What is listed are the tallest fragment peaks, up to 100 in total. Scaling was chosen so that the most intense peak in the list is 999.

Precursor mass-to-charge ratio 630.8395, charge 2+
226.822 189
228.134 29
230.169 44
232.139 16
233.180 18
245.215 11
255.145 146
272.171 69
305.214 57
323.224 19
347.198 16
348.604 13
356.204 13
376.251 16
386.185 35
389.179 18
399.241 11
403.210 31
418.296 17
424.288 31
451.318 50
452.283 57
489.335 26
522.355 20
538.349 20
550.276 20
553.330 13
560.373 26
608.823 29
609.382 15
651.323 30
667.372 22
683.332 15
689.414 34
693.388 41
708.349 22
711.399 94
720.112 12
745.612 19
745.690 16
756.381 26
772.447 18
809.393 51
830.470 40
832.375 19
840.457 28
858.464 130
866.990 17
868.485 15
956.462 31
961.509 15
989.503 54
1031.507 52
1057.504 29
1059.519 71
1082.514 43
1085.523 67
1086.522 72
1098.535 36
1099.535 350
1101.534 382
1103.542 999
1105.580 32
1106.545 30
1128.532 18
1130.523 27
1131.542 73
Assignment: [TMTpro]-FTGTFMPR
Estimated probability: 99%
Not ruled out: n/a
Mods: a TMTpro tag on the N-terminus | Mass error: -1.0 ppm | Bonds covered: 6 of 7 | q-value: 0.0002 | Source protein: FAD dependent oxidoreductase domain-containing protein (Bd3778, Q6MGY8) | Protein positions: 141-148 | Organism: Bdellovibrio bacteriovorus | Order not fixed by the main ion series: P7-R8
Peak annotations:
255.145 y(2)-NH3
272.171 y(2)
305.214 intact tag
386.185 y(3)-NH3
403.210 y(3)
424.288 a(1)
452.283 b(1)
550.276 y(4)
553.330 b(2)
651.323 y(5)
693.388 b(4)-H2O
708.349 y(6)
711.399 b(4)
809.393 y(7)
830.470 a(5)
840.457 b(5)-H2O
858.464 b(5)
961.509 a(6)
989.503 b(6)

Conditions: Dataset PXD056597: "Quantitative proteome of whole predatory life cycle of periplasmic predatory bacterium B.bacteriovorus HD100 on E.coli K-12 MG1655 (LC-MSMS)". Organism(s): Bdellovibrio bacteriovorus HD100. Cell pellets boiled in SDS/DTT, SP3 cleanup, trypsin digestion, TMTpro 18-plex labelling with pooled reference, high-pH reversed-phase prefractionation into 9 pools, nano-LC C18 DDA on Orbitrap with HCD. Cleavage enzyme: trypsin. The mass spectrometer was Orbitrap Fusion Lumos.